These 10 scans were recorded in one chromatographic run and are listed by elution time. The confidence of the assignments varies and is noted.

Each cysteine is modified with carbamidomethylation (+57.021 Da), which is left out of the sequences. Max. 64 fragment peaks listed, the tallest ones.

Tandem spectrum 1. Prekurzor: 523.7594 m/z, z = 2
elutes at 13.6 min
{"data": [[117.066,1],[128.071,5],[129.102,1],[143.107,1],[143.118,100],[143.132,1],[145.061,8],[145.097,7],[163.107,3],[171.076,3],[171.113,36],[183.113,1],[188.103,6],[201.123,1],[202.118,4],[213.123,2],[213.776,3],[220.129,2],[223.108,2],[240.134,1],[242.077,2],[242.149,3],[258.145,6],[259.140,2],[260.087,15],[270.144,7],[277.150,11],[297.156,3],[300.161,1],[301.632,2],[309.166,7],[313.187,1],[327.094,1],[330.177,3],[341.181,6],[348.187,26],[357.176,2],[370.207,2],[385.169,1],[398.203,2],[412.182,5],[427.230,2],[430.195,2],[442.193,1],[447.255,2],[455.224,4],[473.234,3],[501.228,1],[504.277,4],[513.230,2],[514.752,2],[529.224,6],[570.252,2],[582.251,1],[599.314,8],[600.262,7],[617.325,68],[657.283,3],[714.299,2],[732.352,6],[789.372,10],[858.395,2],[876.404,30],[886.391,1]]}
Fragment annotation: {"y4": 348.187, "y5 +V": 447.255, "y6 +G": 504.277, "y7 +P[+15.9949]": 617.325, "y7++": 309.166, "y8 +D": 732.352, "y9 +G": 789.372, "y10 +S": 876.404, "b2 +GL": 171.113, "b3 +S": 258.145, "b5 +GD": 430.195, "b7 +P[+15.9949]G": 600.262, "y1-H2O": 129.102, "y4-H2O": 330.177, "y7-H2O": 599.314, "y7-H2O++": 300.161, "y10-H2O": 858.395, "b3-H2O": 240.134, "b4-H2O": 297.156, "b5-H2O": 412.182, "b7-H2O": 582.251, "a2": 143.118, "p-H2O++": 514.752, "internal-SG-CO": 117.066, "internal-SG": 145.061, "internal-P[+15.9949]G": 171.076, "internal-LS-H2O": 183.113, "internal-LS": 201.123, "internal-SGD-H2O": 242.077, "internal-SGD": 260.087, "internal-P[+15.9949]GV": 270.144, "internal-P[+15.9949]GVS": 357.176, "internal-DP[+15.9949]GV": 385.169}
Top candidate: GLSGDP[+15.9949]GVSGGK, probable
Molecular formula: C42H71N13O18
Error: +0.2 ppm

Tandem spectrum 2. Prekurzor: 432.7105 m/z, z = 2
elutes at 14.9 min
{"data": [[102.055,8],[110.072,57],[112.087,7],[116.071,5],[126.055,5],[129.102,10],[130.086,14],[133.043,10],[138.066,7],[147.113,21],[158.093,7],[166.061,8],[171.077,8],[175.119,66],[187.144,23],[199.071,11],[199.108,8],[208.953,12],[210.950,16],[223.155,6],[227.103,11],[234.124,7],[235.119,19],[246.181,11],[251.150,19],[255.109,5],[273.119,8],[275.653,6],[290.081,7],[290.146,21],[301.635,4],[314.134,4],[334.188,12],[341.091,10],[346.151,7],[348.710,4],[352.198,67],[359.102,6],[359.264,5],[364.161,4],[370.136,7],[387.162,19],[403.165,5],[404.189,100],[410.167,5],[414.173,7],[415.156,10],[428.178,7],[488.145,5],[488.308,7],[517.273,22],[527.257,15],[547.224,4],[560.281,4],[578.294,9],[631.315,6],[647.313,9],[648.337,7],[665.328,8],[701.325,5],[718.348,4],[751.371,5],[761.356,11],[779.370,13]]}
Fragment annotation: {"y1 +K": 147.113, "y2 +V": 246.181, "y3 +L": 359.264, "y4 +E": 488.308, "y5 +C": 648.337, "y1-H2O": 129.102, "y1-NH3": 130.086, "y5-NH3": 631.315, "y6-NH3": 718.348, "b2-H2O": 199.071, "b3-H2O": 359.102, "b4-H2O": 488.145, "a1": 102.055, "immonium C(cam)": 133.043}
Top candidate: ESCELVK, probable
Molecular formula: C35H61N9O14S
Error: +0.7 ppm

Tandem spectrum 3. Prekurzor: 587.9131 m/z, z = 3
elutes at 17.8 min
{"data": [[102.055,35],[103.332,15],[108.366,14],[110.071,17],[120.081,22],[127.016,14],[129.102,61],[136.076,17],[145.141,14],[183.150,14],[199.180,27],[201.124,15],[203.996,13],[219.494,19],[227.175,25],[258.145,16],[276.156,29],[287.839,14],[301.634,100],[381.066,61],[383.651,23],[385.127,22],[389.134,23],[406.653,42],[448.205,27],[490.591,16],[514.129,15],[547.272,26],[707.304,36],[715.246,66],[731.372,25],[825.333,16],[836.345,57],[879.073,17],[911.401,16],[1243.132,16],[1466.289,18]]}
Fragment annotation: {"y2 +EK": 276.156, "y4 +GD": 448.205, "y5 +V": 547.272, "y6 +C": 707.304, "y7 +E": 836.345, "b3 +SCH": 385.127, "b6 +SNE": 715.246, "b7++ +P": 406.653, "y1-H2O": 129.102, "y2-H2O": 258.145, "immonium E": 102.055, "immonium H": 110.071}
Top candidate: SCHSNEPLECVGDEK as its M+1 isotope, secure
Molecular formula: C69H109N21O29S2

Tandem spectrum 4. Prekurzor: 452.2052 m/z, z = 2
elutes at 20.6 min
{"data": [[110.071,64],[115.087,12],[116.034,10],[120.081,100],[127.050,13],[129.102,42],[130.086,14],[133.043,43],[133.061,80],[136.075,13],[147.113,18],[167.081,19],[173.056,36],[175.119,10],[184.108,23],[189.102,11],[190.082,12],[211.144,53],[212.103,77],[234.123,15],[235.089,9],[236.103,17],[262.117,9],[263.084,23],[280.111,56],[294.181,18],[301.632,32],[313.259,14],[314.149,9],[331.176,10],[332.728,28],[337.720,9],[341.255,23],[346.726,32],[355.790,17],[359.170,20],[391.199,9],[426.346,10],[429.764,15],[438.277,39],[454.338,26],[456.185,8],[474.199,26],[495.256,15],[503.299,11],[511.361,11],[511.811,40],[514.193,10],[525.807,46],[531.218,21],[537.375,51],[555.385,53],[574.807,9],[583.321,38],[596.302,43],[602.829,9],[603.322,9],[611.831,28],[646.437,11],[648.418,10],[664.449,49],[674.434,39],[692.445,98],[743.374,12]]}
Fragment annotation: {"y1 +K": 147.113, "y2 +F": 294.181, "y4 +SN": 495.256, "y5 +T": 596.302, "y6 +F": 743.374, "y1-H2O": 129.102, "y1-NH3": 130.086, "y3-NH3": 391.199, "a1": 133.043, "a2": 280.111, "immonium F": 120.081}
Top candidate: CFTSNFK, probable
Molecular formula: C40H58N10O12S
Error: +0.2 ppm
Termini: one end was not made by the enzyme

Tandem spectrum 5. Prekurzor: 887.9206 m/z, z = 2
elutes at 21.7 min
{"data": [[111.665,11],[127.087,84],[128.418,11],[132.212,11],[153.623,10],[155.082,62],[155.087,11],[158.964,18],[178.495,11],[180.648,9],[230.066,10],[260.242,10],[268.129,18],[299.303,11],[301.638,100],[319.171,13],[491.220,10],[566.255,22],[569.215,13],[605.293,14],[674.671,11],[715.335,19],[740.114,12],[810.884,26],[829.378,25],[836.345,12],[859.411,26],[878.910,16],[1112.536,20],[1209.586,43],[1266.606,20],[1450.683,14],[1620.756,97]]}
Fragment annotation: {"y3 +SGR": 319.171, "y7": 715.335, "y9 +GG": 829.378, "y12 +P[+15.9949]GL": 1112.536, "y13 +P": 1209.586, "y13++": 605.293, "y14 +G": 1266.606, "y16 +PS": 1450.683, "y18 +P[+15.9949]G": 1620.756, "y18++": 810.884, "y19++ +P": 859.411, "b2 +GP": 155.082, "b3 +P[+15.9949]": 268.129, "b7": 566.255, "b6-H2O": 491.220, "a2": 127.087, "p-H2O++": 878.910}
Top candidate: GPP[+15.9949]GPSGPP[+15.9949]GLGGPP[+15.9949]GESGR, favoured

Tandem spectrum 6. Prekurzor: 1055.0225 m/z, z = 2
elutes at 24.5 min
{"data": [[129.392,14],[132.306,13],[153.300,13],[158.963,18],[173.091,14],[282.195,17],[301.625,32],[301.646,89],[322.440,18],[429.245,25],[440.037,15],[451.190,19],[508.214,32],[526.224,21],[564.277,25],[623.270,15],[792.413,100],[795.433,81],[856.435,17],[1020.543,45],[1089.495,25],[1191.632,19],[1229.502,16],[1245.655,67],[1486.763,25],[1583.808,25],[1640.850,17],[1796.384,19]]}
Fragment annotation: {"y5": 429.245, "y9": 795.433, "y12 +PGA": 1020.543, "y15 +PGA": 1245.655, "y18 +P[+15.9949]GA": 1486.763, "y19 +P": 1583.808, "y19++": 792.413, "y20 +G": 1640.850, "y21++ +A": 856.435, "b7": 526.224, "b8 +P": 623.270, "b14": 1089.495, "b6-H2O": 451.190, "b7-H2O": 508.214}
Top candidate: GEGGPAGPP[+15.9949]GAPGAPGAP[+15.9949]GPVGPAGK, outside chance

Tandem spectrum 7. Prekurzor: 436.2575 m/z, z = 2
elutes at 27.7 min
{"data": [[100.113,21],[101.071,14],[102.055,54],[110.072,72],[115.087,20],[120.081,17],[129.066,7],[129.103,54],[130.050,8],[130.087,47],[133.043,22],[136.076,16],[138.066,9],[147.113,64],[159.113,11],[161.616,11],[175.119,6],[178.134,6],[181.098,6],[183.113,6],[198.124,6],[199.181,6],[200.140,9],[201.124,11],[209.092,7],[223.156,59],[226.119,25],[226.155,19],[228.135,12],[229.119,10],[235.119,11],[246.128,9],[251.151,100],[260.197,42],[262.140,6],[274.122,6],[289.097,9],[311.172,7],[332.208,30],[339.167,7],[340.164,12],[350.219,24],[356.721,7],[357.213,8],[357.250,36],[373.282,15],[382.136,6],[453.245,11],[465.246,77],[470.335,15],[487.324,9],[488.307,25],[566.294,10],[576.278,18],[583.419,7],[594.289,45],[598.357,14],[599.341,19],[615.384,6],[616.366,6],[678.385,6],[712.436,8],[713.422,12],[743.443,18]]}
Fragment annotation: {"y2 +KI": 260.197, "y3 +P": 357.250, "y4 +L": 470.335, "y5 +L": 583.419, "y6 +C": 743.443, "b2 +GA": 129.066, "b3 +C": 289.097, "a2": 101.071, "immonium C(cam)": 133.043}
Top candidate: GACLLPKI, favoured

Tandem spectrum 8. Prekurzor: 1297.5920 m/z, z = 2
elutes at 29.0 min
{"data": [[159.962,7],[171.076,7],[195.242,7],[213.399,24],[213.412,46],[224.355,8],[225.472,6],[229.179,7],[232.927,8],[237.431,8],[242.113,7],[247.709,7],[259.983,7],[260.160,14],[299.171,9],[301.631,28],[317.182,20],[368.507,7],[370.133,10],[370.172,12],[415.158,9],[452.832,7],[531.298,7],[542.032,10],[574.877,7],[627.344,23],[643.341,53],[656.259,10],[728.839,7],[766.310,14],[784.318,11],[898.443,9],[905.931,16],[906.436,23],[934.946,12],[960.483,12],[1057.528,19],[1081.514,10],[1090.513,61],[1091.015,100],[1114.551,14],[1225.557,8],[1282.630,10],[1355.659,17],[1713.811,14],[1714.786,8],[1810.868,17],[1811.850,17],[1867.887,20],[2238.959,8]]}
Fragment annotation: {"y2 +P[+15.9949]K": 260.160, "y3 +G": 317.182, "y7": 643.341, "y10 +P[+15.9949]GF": 960.483, "y11 +P": 1057.528, "y12 +G": 1114.551, "y15 +GPS": 1355.659, "y19": 1713.811, "y20 +P": 1810.868, "y20++": 905.931, "y21 +G": 1867.887, "y25++": 1090.513, "b5": 415.158, "b8 +P[+15.9949]GA": 656.259, "b10 +AG": 784.318, "y3-H2O": 299.171, "y25-H2O++": 1081.514, "b10-H2O": 766.310, "internal-P[+15.9949]G": 171.076, "internal-GAP[+15.9949]": 242.113, "internal-P[+15.9949]GAAG": 370.172, "y20++ isotope": 906.436, "y25++ isotope": 1091.015}
Top candidate: GNDGAP[+15.9949]GAAGPP[+15.9949]GSTGPSGPP[+15.9949]GFP[+15.9949]GGVGP[+15.9949]K, outside chance

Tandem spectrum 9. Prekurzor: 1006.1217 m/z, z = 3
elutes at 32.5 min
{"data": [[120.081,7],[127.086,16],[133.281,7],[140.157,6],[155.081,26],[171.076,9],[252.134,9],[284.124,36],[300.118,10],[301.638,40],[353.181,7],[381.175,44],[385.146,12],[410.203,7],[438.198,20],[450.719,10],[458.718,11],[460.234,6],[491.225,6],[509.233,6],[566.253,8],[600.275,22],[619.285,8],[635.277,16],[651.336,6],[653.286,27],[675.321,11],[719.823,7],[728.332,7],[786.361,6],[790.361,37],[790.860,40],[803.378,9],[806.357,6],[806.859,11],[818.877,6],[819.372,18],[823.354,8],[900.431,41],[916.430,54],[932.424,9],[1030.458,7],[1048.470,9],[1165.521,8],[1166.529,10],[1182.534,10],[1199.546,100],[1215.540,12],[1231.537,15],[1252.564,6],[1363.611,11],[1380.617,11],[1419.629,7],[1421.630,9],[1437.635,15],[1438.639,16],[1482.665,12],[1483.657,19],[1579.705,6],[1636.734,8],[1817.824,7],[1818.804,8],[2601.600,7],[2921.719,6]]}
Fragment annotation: {"y4": 460.234, "y7 +SGA": 675.321, "y9 +GS": 819.372, "y10 +P": 916.430, "y10++": 458.718, "y13 +PGE": 1199.546, "y13++": 600.275, "y16 +PGE": 1482.665, "y17 +P": 1579.705, "y17++": 790.361, "y18 +G": 1636.734, "y18++": 818.877, "y25++": 1182.534, "b2 +GP": 155.081, "b6": 509.233, "b7 +G": 566.253, "b8 +S": 653.286, "b10 +P[+15.9949]G": 823.354, "b12 +PQ": 1048.470, "b14 +GF": 1252.564, "b15 +Q": 1380.617, "b16 +G": 1437.635, "b20": 1817.824, "b6-H2O": 491.225, "b8-H2O": 635.277, "b12-H2O": 1030.458, "b16-H2O": 1419.629, "a2": 127.086, "internal-P[+15.9949]G": 171.076, "internal-GPP": 252.134, "internal-PGE": 284.124, "internal-PPGE": 381.175, "internal-PGEPG": 438.198, "immonium F": 120.081, "y17++ isotope": 790.860, "b16 isotope": 1438.639, "y16 isotope": 1483.657}
Top candidate: GPP[+15.9949]GPSGSP[+15.9949]GPQGFQGPPGEPGEPGSSGAMGPR, uncertain / GPPGP[+15.9949]SGSP[+15.9949]GPQGFQGPPGEPGEPGSSGAMGPR, outside chance

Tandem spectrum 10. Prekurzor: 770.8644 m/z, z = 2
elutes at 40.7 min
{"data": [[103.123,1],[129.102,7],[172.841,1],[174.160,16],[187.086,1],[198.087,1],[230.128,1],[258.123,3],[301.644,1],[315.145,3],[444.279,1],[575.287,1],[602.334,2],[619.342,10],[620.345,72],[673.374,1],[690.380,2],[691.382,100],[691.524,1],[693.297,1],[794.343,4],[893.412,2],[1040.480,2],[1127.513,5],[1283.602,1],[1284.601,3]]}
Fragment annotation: {"y6": 693.297, "y7 +T": 794.343, "y8 +V": 893.412, "y9 +F": 1040.480, "y10 +S": 1127.513, "y12 +GV": 1283.602, "b2 +AW": 258.123, "b3 +G": 315.145, "a2": 230.128}
Top candidate: AWGVSFVTSSSPCR, probable
Molecular formula: C67H101N19O21S
Error: +0.2 ppm
Termini: one end was not made by the enzyme

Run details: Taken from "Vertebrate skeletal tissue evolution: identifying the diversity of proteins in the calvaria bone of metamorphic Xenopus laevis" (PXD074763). Sample source (organism): Xenopus laevis. Sample details: material: calvaria bone (frontoparietal); time: stage NF60 (metamorphic tadpole). The protein sample was treated with trypsin for digestion. Acquisition: HCD on Q Exactive HF-X.